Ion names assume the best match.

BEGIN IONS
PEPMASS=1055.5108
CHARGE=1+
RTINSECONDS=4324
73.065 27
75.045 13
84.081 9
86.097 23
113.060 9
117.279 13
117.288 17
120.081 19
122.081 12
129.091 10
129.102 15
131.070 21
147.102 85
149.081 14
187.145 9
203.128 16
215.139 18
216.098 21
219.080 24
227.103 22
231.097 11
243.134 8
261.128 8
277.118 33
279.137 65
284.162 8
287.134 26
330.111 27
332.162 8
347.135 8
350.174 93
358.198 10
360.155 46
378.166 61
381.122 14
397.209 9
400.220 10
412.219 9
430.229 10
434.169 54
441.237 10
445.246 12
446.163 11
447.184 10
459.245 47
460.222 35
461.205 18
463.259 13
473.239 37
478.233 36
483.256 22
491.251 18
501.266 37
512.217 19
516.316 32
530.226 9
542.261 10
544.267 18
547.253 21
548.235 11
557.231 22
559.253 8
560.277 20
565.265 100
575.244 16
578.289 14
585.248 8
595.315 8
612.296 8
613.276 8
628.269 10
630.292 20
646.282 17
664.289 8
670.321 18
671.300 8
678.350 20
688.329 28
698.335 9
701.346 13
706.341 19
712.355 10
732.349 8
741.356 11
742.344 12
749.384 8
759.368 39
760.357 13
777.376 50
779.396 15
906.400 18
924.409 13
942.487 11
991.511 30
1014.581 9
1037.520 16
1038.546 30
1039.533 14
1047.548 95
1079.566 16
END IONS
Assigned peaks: 565.27 = y5, 350.17 = y3, 279.14 = y2, 378.17 = b3, 434.17 = internal-SQAM(ox), 777.38 = b7, 759.37 = b7-H2O, 473.24 = b4-H2O, 501.27 = y5-CH4SO, 478.23 = y4, 460.22 = y4-H2O, 277.12 = b2, 991.51 = precursor-CH4SO, 688.33 = b6-H2O, 287.13 = internal-SQA, 86.10 = immonium L/I, 547.25 = y5-H2O, 560.28 = b5-H2O, 678.35 = y6, 706.34 = b6, 120.08 = immonium F, 461.21 = y4-NH3, 906.40 = b8-H2O, 491.25 = b4, 215.14 = y2-CH4SO, 779.40 = y7, 924.41 = b8, 463.26 = a4, 760.36 = b7-NH3, 548.24 = y5-NH3, 400.22 = internal-ISQA, 430.23 = internal-TISQ, 749.38 = a7, 261.13 = y2-H2O, 332.16 = y3-H2O
Suggested sequence: FETISQAM(ox)L (0.99)
PTMs: oxidation on M8; Formula: C46H74N10O16S; Monoisotopic mass: 1054.5005 Da; Mass error: +2.9 ppm; Explained intensity: 48%; Backbone bonds with an ion: 7 of 8; Protein: Proteasome subunit beta type-3 (PSMB3, P49720); Taxon: Homo sapiens; Order taken from the database: F1-E2

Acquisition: The sample was prepared from Homo sapiens. No enzymatic digestion preceded the measurement of these peptides. The peptide ions were fragmented by HCD; the mass spectrometer was Q Exactive.